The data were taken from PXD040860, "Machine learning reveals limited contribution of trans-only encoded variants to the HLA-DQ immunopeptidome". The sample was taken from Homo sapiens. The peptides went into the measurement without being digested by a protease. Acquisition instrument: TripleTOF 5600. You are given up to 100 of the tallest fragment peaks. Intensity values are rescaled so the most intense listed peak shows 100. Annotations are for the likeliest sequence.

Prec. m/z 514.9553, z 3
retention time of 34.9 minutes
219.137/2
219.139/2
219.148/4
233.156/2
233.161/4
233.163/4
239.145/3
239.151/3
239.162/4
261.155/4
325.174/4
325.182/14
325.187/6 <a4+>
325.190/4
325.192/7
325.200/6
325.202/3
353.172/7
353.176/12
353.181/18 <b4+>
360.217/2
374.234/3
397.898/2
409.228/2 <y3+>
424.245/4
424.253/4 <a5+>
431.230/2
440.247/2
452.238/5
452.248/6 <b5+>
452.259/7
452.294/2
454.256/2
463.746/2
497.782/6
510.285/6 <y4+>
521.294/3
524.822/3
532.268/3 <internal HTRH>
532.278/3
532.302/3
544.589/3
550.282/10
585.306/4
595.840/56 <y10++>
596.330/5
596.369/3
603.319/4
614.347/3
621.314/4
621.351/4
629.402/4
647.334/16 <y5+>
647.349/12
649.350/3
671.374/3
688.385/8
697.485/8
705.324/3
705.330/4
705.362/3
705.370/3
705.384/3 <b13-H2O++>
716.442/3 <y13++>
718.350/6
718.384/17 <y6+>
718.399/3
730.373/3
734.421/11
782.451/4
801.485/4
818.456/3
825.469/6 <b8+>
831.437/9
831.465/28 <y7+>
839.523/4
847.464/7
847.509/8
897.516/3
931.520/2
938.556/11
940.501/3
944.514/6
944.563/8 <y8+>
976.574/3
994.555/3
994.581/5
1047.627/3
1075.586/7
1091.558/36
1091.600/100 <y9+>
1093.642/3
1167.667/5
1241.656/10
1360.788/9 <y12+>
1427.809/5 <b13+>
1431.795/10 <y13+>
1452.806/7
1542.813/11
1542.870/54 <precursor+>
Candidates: {"(-17.03)-QAGLVFLLAHTRHP": "high"}
Share of listed intensity explained: 47% | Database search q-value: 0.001 | Protein: Reduced folate transporter (SLC19A1, P41440) | Position in protein: 346-359